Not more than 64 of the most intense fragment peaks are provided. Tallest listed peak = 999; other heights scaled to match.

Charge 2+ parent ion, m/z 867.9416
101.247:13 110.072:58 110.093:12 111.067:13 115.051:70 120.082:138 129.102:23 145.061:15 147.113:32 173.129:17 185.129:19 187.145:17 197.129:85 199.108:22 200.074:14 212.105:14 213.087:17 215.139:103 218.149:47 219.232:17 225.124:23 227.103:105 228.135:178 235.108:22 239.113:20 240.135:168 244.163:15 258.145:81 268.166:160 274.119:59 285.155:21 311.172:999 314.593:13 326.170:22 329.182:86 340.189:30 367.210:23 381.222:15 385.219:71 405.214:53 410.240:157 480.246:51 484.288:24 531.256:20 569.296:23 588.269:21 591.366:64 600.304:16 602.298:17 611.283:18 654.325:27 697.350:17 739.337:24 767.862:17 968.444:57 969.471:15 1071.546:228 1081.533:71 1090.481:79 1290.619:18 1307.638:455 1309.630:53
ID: (carb)-ALTVPELTQQMFDAK, 85%; else anything else, 15%
Mods: carbamylation on the N-terminus
Formula: C76H123N19O25S
Calculated mass: 1733.8658 Da
Matched intensity: 66%
Bond coverage: 11 of 14
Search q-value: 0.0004
Peak identities: 147.113 is y1 | 218.149 is y2 | 480.246 is y4 | 611.283 is y5 | 739.337 is y6 | 968.444 is y8 | 1081.533 is y9 | 1307.638 is y11 | 654.325 is y11++ | 115.051 is b1 | 228.135 is b2 | 329.182 is b3 | 129.102 is y1-H2O | 1290.619 is y11-NH3 | 311.172 is b3-H2O | 410.240 is b4-H2O | 187.145 is int(LT-CO) | 197.129 is int(VP) | 199.108 is int(PE-CO) | 215.139 is int(LT) | 227.103 is int(PE) | 326.170 is int(VPE) | 340.189 is int(PEL) | 569.296 is int(PELTQ) | 697.350 is int(PELTQQ) | 120.082 is imm(F)

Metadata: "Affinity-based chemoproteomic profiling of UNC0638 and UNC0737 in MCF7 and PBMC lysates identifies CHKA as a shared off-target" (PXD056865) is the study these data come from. Derived from Homo sapiens. Conditions of this sample: strain: MCF7; material: whole cell lysate; extract: affinity pull-down on immobilised UNC0965 (biotinylated UNC0638). The digesting enzyme was trypsin. Tandem mass spectra were obtained on Q Exactive. Fragment m/z values are singly charged equivalents where a charge could be assigned, and as recorded otherwise.